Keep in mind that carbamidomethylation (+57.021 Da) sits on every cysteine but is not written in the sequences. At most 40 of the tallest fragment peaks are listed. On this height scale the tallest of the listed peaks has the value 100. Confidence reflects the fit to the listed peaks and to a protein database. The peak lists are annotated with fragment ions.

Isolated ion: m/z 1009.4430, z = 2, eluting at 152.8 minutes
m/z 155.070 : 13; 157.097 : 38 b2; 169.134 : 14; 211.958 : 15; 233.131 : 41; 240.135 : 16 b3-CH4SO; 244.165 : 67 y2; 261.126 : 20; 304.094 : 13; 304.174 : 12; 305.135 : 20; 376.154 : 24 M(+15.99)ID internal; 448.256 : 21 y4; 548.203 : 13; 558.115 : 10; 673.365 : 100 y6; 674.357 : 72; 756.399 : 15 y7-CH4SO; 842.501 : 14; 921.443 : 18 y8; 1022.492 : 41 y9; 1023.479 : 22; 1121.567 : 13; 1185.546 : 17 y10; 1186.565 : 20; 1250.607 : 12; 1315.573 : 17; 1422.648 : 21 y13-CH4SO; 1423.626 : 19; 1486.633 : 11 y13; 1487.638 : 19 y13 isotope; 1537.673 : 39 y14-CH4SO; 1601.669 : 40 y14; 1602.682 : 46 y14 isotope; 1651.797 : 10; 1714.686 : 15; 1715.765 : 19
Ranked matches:
1) GVM(+15.99)IDGDEYTTM(+15.99)PQGFPK (confidence 0.99)
Modifications: oxidation on M3 and oxidation on M12 | Formula: C87H132N20O31S2 | Theoretical neutral mass: 2016.8809 Da | Error: -4.7 ppm | Intensity explained: 57% | Bond coverage: 9 of 17 | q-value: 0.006 | Organism: Stylophora pistillata | Measured neutral mass: 2016.871 Da | Order taken from the database: G1-V2, M3-I4, G6-E8, T11-M12, P13-Q14, G15-F16, P17-K18

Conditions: Sample from Stylophora pistillata. Conditions of this sample: material: skeleton organic matrix; extract: water-insoluble organic matrix (ISOM). The digesting enzyme was trypsin. Instrument of acquisition: Orbitrap Fusion Lumos.